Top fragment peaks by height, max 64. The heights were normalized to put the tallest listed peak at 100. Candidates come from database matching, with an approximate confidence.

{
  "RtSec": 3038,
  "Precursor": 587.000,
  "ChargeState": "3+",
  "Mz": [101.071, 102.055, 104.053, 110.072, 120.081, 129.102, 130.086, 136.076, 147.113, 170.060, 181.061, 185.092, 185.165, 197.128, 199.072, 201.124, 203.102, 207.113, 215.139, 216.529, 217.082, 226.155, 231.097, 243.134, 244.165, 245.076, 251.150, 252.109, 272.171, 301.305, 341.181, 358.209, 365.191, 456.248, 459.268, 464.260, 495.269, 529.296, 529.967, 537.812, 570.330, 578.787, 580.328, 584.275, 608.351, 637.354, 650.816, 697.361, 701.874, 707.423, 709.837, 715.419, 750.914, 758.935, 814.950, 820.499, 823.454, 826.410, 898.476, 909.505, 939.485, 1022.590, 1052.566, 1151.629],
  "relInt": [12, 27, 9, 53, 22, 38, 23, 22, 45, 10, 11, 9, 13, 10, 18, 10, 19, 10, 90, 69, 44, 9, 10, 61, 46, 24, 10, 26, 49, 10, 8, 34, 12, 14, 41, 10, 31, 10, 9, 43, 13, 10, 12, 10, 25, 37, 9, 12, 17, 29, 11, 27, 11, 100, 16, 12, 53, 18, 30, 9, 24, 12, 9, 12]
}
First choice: IESPNREIIVLHNPK
ID confidence: very high
Other contenders: none
PTMs: none; Calculated monoisotopic mass: 1757.9788 Da; Explained intensity: 60%; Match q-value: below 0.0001; Protein match: Triacylglycerol hydrolase DDHD2 (Ddhd2, Q80Y98); Location: 153-167; Measured neutral mass: 1757.978 Da; Order not fixed by the main ion series: P4-R6
Ion assignments: 102.06 immonium E, 110.07 immonium H, 129.10 y1-H2O, 130.09 y1-NH3, 147.11 y1, 185.09 internal SP, 199.07 internal ES-H2O, 215.14 a2, 217.08 internal ES, 226.16 y2-H2O, 243.13 b2, 244.17 y2, 251.15 internal LH, 252.11 internal HN, 341.18 y3-NH3, 358.21 y3, 365.19 internal LHN, 464.26 internal VLHN, 495.27 y4, 608.35 y5, 697.36 b6, 707.42 y6, 715.42 y12(2+), 758.94 y13(2+), 814.95 y14-NH3(2+), 820.50 y7, 823.45 y14(2+), 826.41 b7, 939.49 b8, 1052.57 b9, 1151.63 b10

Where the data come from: Taxonomy: Mus musculus. The sample: strain: C57BL/10J; extract: SDS lysate, MED FASP LysC and trypsin digest. Enzyme used for proteolysis: trypsin. Precursors were fragmented using HCD; instrument: Q Exactive HF.